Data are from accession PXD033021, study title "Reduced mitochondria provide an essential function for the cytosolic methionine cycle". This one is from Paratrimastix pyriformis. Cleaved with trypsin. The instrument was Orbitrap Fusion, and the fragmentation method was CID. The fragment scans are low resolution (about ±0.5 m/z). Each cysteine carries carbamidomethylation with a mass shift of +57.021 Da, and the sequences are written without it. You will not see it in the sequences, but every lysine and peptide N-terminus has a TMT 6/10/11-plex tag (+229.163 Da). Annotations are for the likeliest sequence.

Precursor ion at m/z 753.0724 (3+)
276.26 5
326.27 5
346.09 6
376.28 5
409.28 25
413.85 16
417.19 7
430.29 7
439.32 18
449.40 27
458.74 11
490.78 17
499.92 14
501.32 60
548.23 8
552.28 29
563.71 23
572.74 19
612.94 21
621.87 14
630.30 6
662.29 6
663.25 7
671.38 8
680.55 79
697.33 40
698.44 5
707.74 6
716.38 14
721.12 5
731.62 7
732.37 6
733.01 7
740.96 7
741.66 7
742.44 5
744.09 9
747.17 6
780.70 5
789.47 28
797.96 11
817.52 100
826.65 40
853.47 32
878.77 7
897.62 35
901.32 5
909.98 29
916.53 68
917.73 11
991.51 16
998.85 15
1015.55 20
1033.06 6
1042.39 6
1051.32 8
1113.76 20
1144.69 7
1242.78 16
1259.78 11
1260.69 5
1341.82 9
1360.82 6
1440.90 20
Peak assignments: 276.26 y2 | 409.28 y6^2 | 413.85 b6^2 | 430.29 b2 | 439.32 y3 | 449.40 b7^2 | 458.74 y7^2 | 501.32 b3 | 552.28 y4 | 572.74 y9^2 | 612.94 b10-H2O^2 | 630.30 y10^2 | 671.38 b11^2 | 680.55 y5 | 697.33 b5 | 698.44 b5+i | 716.38 y12^2 | 721.12 b12^2 | 747.17 precursor-H2O^3 | 789.47 b13^2 | 817.52 y6 | 826.65 b6 | 853.47 b14^2 | 897.62 b7 | 909.98 b15^2 | 916.53 y7 | 991.51 b16^2 | 998.85 b8 | 1015.55 y8 | 1042.39 b17^2 | 1113.76 b9 | 1144.69 y9 | 1242.78 b10 | 1259.78 y10 | 1260.69 y10+i | 1341.82 b11 | 1360.82 y11 | 1440.90 b12
Candidates:
- SLAPVEATDEVVHQIYTR - 0.99
PTMs: only the fixed ones | Formula: C97[13C]4H162N25[15N]O32 | Theoretical neutral mass: 2256.1953 Da | Matched intensity: 80% | Bonds covered: 15 of 17 | Source protein: Long-chain primary alcohol dehydrogenase AdhA (PAPYR_3614, A0ABQ8UM26) | Position in protein: 394-411 | Species: Paratrimastix pyriformis | Neutral mass: 2256.195 Da | Cleavage: one end was not made by the enzyme